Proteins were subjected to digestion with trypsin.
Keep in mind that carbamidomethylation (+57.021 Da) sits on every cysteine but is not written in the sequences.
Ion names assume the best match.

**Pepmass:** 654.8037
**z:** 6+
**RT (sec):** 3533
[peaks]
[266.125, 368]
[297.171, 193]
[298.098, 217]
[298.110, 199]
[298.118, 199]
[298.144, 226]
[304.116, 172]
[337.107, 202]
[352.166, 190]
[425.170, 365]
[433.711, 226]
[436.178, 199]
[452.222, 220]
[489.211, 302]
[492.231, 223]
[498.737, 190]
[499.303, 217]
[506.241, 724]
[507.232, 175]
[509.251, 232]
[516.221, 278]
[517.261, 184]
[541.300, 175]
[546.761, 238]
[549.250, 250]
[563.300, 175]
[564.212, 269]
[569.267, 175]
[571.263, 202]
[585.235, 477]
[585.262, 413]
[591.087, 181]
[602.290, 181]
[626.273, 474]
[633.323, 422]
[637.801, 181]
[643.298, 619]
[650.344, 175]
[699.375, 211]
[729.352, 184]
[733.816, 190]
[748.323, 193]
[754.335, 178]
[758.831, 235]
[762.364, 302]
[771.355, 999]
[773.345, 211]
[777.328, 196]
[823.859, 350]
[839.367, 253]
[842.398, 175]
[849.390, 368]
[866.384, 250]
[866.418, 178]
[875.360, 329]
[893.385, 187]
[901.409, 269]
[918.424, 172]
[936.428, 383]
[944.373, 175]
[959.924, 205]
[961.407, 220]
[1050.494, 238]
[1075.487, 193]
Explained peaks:
563.30  y4
650.34  y5 +S
866.42  y7 +SE
433.71  y7^2+
546.76  y9^2+ +PE
266.13  b3 +GAH
509.25  b5 +SR
771.36  b7 +FD
918.42  b8 +F
758.83  b13^2+
633.32  y5-17
762.36  y6-17
849.39  y7-17
1075.49  y9-17
492.23  b5-17
754.34  b7-17
901.41  b8-17
304.12  SES internal
Assignment: GAHSRFDFPDRDDENWLCHSLYLPESESMTRR
Conf.: 0.90
Also possible: none in contention
Theoretical neutral mass: 3922.7540 Da; Error: +6.2 ppm; Bonds covered: 9 of 31; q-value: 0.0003